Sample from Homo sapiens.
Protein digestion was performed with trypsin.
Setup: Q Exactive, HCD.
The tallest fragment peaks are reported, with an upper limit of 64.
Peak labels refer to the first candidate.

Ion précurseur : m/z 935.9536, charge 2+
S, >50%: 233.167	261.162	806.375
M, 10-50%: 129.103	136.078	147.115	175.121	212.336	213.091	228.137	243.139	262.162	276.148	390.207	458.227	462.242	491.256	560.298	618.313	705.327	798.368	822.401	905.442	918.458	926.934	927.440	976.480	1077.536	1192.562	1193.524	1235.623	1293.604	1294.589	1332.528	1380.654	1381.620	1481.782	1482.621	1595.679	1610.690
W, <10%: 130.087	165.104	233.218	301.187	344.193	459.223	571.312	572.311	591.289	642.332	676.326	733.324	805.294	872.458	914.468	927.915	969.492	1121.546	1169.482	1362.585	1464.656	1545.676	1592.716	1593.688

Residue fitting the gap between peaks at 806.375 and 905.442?
With a residue mass of 99.068, valine (V) matches the gap of 99.067.

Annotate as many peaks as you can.
233.167	a2
261.162	b2
806.375	y6
1380.654	y12
1293.604	y11
1192.562	y10
905.442	y7
976.480	y8
1077.536	y9
129.103	y1-H2O
462.242	y3
390.207	b3
147.115	y1
927.440	parent-NH3++
705.327	y5
491.256	b4
926.934	parent-H2O++
1593.688	y14-NH3
1592.716	y14-H2O
130.087	y1-NH3
591.289	y4
1464.656	y13-NH3

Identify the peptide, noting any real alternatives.
FLETSTDTAVTNEWEK, probability 0.99

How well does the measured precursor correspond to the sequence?
Error in ppm: +15.7 (calculated m/z 935.9389).

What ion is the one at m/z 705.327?
The identity of the m/z 705.327 peak is y5: the last 5 residues (NEWEK), charge 1+.

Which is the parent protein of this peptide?
Band 4.1-like protein 3 (EPB41L3, Q9Y2J2), residues 742 to 757.

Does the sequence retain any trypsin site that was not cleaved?
None present.